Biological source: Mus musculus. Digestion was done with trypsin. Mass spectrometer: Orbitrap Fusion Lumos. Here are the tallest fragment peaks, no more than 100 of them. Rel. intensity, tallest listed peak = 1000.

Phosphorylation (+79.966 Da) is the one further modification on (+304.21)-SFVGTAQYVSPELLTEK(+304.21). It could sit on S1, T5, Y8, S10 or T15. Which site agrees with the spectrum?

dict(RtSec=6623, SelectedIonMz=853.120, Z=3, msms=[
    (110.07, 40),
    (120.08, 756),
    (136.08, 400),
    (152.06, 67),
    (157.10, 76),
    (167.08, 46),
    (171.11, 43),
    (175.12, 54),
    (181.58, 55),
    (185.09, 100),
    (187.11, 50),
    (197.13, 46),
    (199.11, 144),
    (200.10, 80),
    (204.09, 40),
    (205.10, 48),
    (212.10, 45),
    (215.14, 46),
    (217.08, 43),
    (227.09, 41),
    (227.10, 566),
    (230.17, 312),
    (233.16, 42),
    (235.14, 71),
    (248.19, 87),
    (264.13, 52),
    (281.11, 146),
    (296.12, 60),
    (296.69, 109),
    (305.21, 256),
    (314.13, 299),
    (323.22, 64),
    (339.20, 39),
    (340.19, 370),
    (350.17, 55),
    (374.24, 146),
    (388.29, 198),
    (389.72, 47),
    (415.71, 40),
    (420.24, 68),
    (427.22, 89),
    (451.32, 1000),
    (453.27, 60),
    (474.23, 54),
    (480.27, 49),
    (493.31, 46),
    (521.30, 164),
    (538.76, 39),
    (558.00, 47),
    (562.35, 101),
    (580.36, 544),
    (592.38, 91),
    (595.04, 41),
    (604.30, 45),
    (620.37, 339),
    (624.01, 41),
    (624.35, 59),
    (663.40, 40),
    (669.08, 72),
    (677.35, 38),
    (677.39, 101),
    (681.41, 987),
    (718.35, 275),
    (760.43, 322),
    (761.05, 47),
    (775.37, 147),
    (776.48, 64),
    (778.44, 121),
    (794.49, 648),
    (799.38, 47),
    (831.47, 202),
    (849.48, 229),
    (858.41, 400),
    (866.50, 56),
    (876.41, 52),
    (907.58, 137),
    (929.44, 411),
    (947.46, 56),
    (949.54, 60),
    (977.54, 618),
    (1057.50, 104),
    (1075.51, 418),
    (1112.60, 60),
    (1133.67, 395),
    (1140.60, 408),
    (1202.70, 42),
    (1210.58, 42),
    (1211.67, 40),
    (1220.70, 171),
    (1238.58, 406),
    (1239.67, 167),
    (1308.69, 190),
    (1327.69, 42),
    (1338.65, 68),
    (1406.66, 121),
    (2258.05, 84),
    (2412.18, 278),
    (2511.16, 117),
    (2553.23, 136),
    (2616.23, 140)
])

For b3 at 718.35 and b4 at 775.37, S1 gives a match and placement on T5 gives none. There is a fit between b3 at 718.35, b4 at 775.37 and b7 at 1075.51 and S1, and none between b3 at 718.35, b4 at 775.37 and b7 at 1075.51 and Y8. Placement on S1 fits b3 at 718.35, b7 at 1075.51 and b8 at 1238.58; placement on S10 does not. With the modification at S1, the peptide reads (+304.21)-S(+79.97)FVGTAQYVSPELLTEK(+304.21).

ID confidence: 99%
Marked peaks:
F immonium	120.08
Y immonium	136.08
VG internal	157.10
SP-H2O internal	167.08
SP internal	185.09
VS internal	187.11
LT-H2O internal	197.13
PE-CO internal	199.11
AQ internal	200.10
LT internal	215.14
PE internal	227.10
SPE-H2O internal	296.12
cleaved tag	305.21
SPE internal	314.13
PEL internal	340.19
YVS internal	350.17
SPEL internal	427.22
y1	451.32
PELL internal	453.27
b2-H3PO4	521.30
y2-H2O	562.35
y2	580.36
b3-H3PO4	620.37
y3-H2O	663.40
b4-H3PO4	677.39
y3	681.41
b3	718.35
b4	775.37
y4-H2O	776.48
b5-H3PO4	778.44
y4	794.49
b6-H3PO4	849.48
b5-H2O	858.41
b5	876.41
y5	907.58
b6-H2O	929.44
b6	947.46
b7-H3PO4	977.54
b7-H2O	1057.50
b7	1075.51
y7	1133.67
b8-H3PO4	1140.60
y8-H2O	1202.70
a8	1210.58
y8	1220.70
b8	1238.58
b9-H3PO4	1239.67
b10-H2O	1406.66